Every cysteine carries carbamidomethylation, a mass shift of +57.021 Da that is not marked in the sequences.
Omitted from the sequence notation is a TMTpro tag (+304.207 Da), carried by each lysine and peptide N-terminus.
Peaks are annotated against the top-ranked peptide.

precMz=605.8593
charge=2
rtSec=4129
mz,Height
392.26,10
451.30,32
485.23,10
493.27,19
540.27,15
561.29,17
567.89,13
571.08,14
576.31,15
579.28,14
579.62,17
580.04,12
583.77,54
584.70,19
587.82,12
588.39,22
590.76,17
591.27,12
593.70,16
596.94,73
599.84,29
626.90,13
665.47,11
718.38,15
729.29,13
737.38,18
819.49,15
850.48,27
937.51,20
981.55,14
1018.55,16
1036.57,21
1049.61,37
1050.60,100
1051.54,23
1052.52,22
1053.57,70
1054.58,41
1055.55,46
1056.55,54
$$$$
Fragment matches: y6 (718.38) | y7 +T (819.49) | b1 +S (392.26) | b2 +T (493.27) | b4 +PF (737.38) | b5 +L (850.48) | b6 +S (937.51) | b7 +V (1036.57) | b7-H2O (1018.55) | p-H2O++ (596.94)
Likeliest peptide: STPFLSVR (0.99)
Formula: C49[13C]7H92N12[15N]2O15
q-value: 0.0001
Species: Streptomyces formicae
Residues whose order the peaks leave open: P3-F4

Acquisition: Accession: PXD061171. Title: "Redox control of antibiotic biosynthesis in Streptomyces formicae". The sample derives from Streptomyces formicae. Sample details: material: whole-cell biomass; medium: SFM agar; time: 5 days growth. Digested with trypsin. Instrument = Orbitrap Eclipse; fragmentation = CID. Fragment tolerance: 0.5 m/z.